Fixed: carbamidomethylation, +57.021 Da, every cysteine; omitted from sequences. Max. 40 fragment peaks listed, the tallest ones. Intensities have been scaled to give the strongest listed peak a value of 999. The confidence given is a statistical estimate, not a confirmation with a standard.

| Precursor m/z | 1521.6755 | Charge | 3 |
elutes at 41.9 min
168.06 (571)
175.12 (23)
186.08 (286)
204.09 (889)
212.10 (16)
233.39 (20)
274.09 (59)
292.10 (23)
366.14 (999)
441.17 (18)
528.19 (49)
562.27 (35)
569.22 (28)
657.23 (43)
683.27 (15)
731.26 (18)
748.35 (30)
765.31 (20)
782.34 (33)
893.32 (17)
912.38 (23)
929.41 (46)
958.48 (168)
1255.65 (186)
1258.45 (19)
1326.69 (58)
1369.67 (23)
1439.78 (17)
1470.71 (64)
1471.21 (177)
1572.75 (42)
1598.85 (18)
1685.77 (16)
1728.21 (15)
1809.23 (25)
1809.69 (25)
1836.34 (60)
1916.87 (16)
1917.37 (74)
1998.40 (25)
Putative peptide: not identified
Measured neutral mass: 4562.005 Da

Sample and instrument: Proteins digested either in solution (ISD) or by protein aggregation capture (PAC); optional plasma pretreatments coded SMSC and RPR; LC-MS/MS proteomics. Proteins were subjected to digestion with trypsin. Peptides were fragmented with HCD.